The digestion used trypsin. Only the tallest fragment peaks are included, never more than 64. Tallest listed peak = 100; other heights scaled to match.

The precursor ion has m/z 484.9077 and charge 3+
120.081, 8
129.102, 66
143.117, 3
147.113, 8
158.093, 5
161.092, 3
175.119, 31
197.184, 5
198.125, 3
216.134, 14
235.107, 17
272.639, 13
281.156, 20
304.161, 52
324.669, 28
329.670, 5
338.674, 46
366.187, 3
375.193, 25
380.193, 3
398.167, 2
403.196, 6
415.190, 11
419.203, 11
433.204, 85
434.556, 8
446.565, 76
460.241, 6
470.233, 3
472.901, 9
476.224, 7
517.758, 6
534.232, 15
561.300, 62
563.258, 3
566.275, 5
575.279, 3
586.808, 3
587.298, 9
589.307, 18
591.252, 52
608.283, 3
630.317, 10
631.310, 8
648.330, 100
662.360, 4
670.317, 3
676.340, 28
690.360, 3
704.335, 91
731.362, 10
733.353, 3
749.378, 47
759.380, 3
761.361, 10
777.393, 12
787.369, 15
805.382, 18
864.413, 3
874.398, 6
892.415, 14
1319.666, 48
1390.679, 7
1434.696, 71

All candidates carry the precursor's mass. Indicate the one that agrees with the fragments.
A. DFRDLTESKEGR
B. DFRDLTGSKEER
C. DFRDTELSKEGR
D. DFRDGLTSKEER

Answer D: DFRDGLTSKEER. Matched b and y ion counts: 5 for A, 15 for B, 5 for C and 19 for D.

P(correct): 99%
Explained peaks:
120.08,immonium F
158.09,y1-NH3+
175.12,y1+
198.13,internal SK-H2O
216.13,internal SK
235.11,a2+
272.64,y4-NH3++
281.16,y4++
304.16,y2+
324.67,y5++
366.19,y6-H2O++
375.19,y6++
403.20,b7++
415.19,y3-H2O+
419.20,b3+
433.20,y3+
446.57,y11+++
460.24,y8++
476.22,internal FRDG
517.76,y9++
534.23,b4+
561.30,y4+
563.26,a5+
566.28,b10-H2O++
575.28,b10++
586.81,y10-H2O++
587.30,y10-NH3++
591.25,b5+
630.32,y5-H2O+
631.31,y5-NH3+
648.33,y5+
676.34,a6+
704.34,b6+
731.36,y6-H2O+
749.38,y6+
777.39,a7+
787.37,b7-H2O+
805.38,b7+
874.40,b8-H2O+
892.42,b8+
1319.67,y11-H2O+